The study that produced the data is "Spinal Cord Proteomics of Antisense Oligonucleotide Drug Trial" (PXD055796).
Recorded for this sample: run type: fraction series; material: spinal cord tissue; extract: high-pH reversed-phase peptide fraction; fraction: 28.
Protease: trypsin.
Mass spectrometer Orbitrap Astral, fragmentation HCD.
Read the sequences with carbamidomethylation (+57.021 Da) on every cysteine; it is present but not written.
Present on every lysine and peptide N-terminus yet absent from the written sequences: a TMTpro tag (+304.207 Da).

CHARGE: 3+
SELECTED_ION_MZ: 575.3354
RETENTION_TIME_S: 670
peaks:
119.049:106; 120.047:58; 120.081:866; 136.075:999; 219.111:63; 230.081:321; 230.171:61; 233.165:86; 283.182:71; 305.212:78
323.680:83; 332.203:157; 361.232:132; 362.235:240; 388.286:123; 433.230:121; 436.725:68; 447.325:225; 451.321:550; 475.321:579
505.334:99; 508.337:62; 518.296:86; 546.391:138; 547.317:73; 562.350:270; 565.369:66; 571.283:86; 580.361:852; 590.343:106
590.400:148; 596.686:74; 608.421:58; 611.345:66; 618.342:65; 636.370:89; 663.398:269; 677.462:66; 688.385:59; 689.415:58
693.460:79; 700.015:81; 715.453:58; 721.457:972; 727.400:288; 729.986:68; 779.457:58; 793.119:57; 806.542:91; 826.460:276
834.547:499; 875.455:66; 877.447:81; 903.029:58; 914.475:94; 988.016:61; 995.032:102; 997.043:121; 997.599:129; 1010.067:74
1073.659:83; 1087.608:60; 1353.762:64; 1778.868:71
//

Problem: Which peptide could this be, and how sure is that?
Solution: {"GLVFLYM[Oxidation]EK": "99%"}

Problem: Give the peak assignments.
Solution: 136.08 [Imm-Y]; 721.46 [b4]; 120.08 [Imm-F]; 580.36 [y2]; 475.32 [b2]; 451.32 [y1]; 834.55 [b5]; 727.40 [y3]; 826.46 [y4-CH4SO]; 562.35 [y2-H2O]; 663.40 [y3-CH4SO]; 362.24 [b1]; 447.33 [a2]; 546.39 [a3]; 997.60 [b6]; 806.54 [a5]; 693.46 [a4]; 436.73 [y4-H2O^2]

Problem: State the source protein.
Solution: Prolargin (PRELP, P51888), residues 151 to 159.

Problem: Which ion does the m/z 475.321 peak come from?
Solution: The identity of the m/z 475.321 peak is b2: the first 2 residues (GL), charge 1+.